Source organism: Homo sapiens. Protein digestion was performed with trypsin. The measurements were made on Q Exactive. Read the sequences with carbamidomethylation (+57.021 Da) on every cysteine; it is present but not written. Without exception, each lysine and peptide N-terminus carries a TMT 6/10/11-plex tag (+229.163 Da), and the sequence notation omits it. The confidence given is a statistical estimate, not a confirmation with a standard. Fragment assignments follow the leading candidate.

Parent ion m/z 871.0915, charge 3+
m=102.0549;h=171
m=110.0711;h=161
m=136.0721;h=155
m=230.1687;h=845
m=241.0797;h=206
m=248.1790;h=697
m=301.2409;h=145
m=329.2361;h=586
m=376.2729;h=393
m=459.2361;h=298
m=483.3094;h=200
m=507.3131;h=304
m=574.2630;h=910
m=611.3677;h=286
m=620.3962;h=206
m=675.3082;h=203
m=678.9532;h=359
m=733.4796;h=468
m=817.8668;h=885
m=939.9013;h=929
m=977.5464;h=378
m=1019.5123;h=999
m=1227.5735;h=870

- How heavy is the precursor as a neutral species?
  Neutral mass: 2610.253 Da; formula: (m/z − 1.00728) × 3.

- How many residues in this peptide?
  17 residues long.

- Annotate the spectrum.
  376.27 = y1, 507.31 = y2, 620.40 = y3, 733.48 = y4, 977.55 = y6, 1019.51 = y14(2+), 459.24 = b2, 574.26 = b3, 675.31 = b4, 817.87 = b11(2+), 939.90 = b13(2+), 102.05 = imm. E, 136.07 = imm. Y, 230.17 = cleaved tag

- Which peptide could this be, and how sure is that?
  NDDTPNRQYWDEDLLMK (very high)

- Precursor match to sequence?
  Error in ppm: -10.1 (calculated m/z 871.1003).